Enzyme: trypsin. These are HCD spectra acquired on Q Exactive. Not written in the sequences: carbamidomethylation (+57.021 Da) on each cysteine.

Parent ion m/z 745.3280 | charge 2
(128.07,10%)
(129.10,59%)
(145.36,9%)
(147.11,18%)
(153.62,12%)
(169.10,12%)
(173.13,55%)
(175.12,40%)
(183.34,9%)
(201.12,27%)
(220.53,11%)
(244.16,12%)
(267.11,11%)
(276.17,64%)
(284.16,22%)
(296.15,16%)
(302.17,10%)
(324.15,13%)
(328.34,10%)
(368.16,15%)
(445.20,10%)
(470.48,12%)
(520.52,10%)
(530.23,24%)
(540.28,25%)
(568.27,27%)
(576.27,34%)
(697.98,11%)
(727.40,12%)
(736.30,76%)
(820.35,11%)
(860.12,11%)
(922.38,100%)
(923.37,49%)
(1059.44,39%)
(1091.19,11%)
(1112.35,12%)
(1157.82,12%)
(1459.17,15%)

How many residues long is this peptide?
Number of residues: 13.

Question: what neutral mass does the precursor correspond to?
By the relation M = (m/z − 1.00728) × 2, M is 1488.641 Da.

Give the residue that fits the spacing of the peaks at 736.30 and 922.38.
The two peaks differ by 186.08; this matches tryptophan (W), residue mass 186.08.

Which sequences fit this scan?
1) SLTEHWCGGGETR | 0.99

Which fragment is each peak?
y1 +R at 175.12; y2 +T at 276.17; y6 at 576.27; y7 +C at 736.30; y8 +W at 922.38; y9 +H at 1059.44; y9++ at 530.23; b2 +SL at 201.12; b3 +T at 302.17; b5 +EH at 568.27; y4-NH3 at 445.20; b3-H2O at 284.16; a2 at 173.13; a5 at 540.28; EH internal at 267.11; HW-CO internal at 296.15; HW internal at 324.15; TEH internal at 368.16

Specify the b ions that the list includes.
b2, b3 and b5.

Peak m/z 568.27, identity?
The signal at m/z 568.27 is annotated b5: the first 5 residues (SLTEH), charge 1+.

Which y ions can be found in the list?
y1, y2, y6, y7, y8 and y9.